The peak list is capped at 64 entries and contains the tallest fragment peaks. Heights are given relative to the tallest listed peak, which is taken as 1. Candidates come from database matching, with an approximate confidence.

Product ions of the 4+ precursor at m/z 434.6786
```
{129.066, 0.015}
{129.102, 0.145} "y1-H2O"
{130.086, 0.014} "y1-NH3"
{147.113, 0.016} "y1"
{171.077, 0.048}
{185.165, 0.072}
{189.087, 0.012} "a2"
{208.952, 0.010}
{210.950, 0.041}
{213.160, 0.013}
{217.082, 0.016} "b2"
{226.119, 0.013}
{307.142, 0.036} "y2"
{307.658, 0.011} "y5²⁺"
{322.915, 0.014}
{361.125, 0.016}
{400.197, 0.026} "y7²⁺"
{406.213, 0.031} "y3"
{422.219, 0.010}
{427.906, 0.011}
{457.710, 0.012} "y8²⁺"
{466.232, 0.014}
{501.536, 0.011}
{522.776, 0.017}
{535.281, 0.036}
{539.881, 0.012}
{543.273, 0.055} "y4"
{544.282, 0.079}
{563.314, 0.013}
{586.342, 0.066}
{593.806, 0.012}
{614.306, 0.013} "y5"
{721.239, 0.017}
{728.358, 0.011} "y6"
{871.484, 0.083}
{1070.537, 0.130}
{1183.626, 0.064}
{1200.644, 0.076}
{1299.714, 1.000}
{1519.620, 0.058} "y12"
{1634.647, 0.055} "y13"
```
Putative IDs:
1) TDC(+57.02)RC(+57.02)EDANAHVC(+57.02)K	0.99
Mods: carbamidomethylation on C3, carbamidomethylation on C5 and carbamidomethylation on C13
Elemental formula: C65H106N24O26S3
Monoisotopic mass: 1734.6872 Da
Precursor error: -1.1 ppm
Intensity explained: 21%
Cleavages seen: 10 of 13
Taxon: Nematostella vectensis
Observed mass: 1734.685 Da
Order not fixed by the main ion series: C3-E6

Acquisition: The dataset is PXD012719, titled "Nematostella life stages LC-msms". This one is from Nematostella vectensis. Digestion protease: trypsin. Data acquired on Q Exactive. Multiply charged fragments may be listed at their singly charged m/z, since the data were charge-deconvoluted.